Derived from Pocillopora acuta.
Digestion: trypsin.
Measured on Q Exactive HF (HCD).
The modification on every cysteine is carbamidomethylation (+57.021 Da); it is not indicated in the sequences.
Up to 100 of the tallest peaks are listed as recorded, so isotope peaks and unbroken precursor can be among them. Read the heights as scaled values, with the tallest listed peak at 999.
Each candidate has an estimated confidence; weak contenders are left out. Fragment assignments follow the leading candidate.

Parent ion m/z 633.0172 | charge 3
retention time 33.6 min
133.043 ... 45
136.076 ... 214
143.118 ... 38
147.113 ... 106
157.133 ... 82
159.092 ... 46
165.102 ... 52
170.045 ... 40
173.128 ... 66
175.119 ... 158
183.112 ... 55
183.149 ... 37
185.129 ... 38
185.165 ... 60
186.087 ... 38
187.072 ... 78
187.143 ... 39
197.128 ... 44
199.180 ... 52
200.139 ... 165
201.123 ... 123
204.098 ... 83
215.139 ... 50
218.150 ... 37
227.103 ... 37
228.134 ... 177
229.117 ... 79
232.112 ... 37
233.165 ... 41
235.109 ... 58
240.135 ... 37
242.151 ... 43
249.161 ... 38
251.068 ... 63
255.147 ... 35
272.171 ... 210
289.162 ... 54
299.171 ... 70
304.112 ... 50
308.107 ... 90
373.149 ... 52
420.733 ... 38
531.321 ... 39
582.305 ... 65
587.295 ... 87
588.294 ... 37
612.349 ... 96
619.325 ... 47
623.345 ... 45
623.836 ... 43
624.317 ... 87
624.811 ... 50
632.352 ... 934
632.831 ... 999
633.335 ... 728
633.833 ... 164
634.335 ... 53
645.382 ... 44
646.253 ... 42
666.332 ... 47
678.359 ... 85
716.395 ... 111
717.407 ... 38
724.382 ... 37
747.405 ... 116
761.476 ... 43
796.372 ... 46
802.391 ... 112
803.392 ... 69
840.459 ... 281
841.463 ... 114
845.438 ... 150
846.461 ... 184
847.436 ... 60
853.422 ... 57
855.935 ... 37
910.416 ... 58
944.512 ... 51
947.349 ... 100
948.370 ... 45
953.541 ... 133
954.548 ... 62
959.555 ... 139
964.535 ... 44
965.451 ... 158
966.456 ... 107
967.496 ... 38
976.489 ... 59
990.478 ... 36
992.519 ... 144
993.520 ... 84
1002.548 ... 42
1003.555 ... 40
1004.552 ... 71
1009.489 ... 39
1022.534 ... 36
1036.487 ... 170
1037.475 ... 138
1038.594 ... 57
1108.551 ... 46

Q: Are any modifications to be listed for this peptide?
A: The answer is no.

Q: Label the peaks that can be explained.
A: 147.113 [y1 +K]; 218.150 [y2 +A]; 531.321 [y5 +EAL]; 716.395 [y7 +GQ]; 845.438 [y8 +E]; 944.512 [y9 +V]; 612.349 [b5]; 840.459 [b7 +ID]; 420.733 [b7²⁺]; 953.541 [b8 +L]; 200.139 [y2-H2O]; 201.123 [y2-NH3]; 841.463 [b7+i]; 954.548 [b8+i]

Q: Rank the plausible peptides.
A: {"IRDLNIDLVEGQEALAK": "very high"}
Further peaks fit a co-eluting peptide: RAPFDLFENR (2+), giving 175.119 [y1]; 289.162 [y2]; 587.295 [b5]; 678.359 [y5]; 976.489 [b8]; 1108.551 [y9]